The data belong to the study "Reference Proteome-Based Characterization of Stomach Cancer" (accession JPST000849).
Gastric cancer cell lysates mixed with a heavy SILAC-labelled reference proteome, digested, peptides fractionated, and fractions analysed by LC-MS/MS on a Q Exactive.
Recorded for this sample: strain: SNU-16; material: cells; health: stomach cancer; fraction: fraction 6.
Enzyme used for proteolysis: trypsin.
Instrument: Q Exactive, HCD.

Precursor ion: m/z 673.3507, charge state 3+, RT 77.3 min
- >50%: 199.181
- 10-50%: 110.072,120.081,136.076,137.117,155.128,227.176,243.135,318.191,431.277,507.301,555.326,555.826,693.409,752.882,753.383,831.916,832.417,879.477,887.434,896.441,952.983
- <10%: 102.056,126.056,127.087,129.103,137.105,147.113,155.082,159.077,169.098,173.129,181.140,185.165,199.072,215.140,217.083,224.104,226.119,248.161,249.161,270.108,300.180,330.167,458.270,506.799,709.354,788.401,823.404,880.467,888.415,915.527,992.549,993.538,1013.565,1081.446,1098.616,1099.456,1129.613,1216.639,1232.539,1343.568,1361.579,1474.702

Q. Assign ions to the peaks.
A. 155.128 (y1 +K(+8.01)), 318.191 (y2 +Y), 431.277 (y3 +L), 693.409 (y5 +YV), 879.477 (y7 +AD), 992.549 (y8 +L), 1129.613 (y9 +H), 1216.639 (y10 +S), 709.354 (y12²⁺ +SN), 752.882 (y13²⁺ +S), 788.401 (y14²⁺ +A), 831.916 (y15²⁺ +S), 896.441 (y16²⁺ +E), 952.983 (y17²⁺ +L), 227.176 (b2 +IL), 137.117 (y1-H2O), 300.180 (y2-H2O), 823.404 (y15-NH3²⁺), 887.434 (y16-H2O²⁺), 199.181 (a2), 159.077 (SA internal), 199.072 (ES-H2O internal), 215.140 (LE-CO internal), 217.083 (ES internal), 243.135 (LE internal), 330.167 (LES internal), 102.056 (imm E), 110.072 (imm H), 136.076 (imm Y), 753.383 (y13²⁺ isotope), 832.417 (y15²⁺ isotope)

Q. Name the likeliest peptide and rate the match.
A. ILESASSNSHLADYVLYK(+8.01) (secure)

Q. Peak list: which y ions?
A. y1, y2, y3, y5, y7, y8, y9, y10, y12, y13, y14, y15, y16 and y17.

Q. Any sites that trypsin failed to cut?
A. There are none.

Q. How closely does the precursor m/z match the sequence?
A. Referenced to the computed m/z of 673.3489, the error is +2.7 ppm.